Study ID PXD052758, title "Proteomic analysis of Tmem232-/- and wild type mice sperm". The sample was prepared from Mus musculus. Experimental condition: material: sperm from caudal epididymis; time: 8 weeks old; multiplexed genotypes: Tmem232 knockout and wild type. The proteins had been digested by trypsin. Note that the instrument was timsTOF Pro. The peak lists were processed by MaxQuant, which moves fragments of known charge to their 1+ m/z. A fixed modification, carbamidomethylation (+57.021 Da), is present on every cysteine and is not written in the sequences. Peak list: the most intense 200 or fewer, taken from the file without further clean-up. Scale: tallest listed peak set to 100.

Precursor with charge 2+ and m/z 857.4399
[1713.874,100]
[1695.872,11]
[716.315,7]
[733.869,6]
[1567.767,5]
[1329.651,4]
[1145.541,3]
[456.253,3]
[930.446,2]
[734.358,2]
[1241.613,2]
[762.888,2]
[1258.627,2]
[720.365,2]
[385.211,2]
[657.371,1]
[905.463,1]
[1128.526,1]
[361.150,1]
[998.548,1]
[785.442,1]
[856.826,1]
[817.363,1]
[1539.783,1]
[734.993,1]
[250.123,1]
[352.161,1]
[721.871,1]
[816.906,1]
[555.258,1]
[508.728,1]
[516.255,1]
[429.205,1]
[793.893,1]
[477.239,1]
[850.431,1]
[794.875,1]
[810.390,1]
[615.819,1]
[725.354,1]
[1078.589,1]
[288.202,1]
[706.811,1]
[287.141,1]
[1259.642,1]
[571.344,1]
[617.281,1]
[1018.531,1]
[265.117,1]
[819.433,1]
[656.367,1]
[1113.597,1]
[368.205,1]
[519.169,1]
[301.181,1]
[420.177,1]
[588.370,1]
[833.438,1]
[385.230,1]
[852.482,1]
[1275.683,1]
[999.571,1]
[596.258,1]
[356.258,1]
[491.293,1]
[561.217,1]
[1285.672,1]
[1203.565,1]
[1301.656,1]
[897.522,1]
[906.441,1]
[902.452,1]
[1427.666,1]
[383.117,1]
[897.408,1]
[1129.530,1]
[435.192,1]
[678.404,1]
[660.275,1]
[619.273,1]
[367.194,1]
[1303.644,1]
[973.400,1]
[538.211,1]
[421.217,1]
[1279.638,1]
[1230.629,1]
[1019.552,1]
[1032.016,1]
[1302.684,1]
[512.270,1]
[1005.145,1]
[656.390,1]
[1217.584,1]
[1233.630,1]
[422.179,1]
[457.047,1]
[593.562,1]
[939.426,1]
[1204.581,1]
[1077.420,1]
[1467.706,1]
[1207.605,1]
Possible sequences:
1. LRDSEDTLQSLAHTK: 0.99
Mods: none
Elemental formula: C71H120N22O27
Error: -2.4 ppm
Matched intensity: 67%
Cleavages seen: 11 of 14
Neutral mass: 1712.865 Da
Stretches of unproven order: L1-D3, S4-E5
Peak assignments: 1713.874 is prec, 716.315 is b6, 733.869 is b13++, 1567.767 is b14, 1329.651 is b12, 1145.541 is b10, 456.253 is y4, 930.446 is b8, 1241.613 is b11-NH3, 1258.627 is b11, 385.211 is b3, 1128.526 is b10-NH3, 998.548 is y9, 817.363 is b7, 725.354 is b13-NH3++, 1259.642 is b11 isotope, 656.367 is y6, 1113.597 is y10, 1301.656 is a12, 897.522 is y8, 902.452 is a8, 1427.666 is y13-NH3, 1129.530 is b10-NH3 isotope, 1230.629 is a11